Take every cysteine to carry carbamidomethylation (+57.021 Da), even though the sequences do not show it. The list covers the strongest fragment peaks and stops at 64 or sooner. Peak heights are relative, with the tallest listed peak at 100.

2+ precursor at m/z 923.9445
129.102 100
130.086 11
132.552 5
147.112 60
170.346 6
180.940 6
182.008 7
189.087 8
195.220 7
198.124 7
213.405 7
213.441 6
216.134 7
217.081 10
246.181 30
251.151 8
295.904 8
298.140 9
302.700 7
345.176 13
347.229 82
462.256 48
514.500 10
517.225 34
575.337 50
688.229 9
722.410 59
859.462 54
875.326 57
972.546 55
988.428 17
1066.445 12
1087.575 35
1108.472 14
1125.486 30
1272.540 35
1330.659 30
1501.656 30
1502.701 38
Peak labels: 129.10 = y1-H2O+; 130.09 = y1-NH3+; 147.11 = y1+; 189.09 = internal SE-CO; 198.12 = b2-H2O+; 216.13 = b2+; 217.08 = internal SE; 246.18 = y2+; 251.15 = internal LH; 345.18 = b3+; 347.23 = y3+; 462.26 = y4+; 517.23 = b5+; 575.34 = y5+; 722.41 = y6+; 859.46 = y7+; 875.33 = b8+; 972.55 = y8+; 988.43 = b9+; 1087.58 = y9+; 1125.49 = b10+; 1272.54 = b11+; 1330.66 = y11+; 1502.70 = y13+
Candidate peptides: {"KSEGDNEDLHFLDTVK": "firm"}
Modifications: none
Molecular formula: C79H123N21O30
Precursor mass error: -0.0 ppm
Explained intensity: 86%
Cleavages seen: 12 of 15
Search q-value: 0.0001
Residues whose order the peaks leave open: K1-S2, G4-D5, N6-E7

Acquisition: The sample: organism: Helicobacter pylori. The proteins underwent trypsin digestion.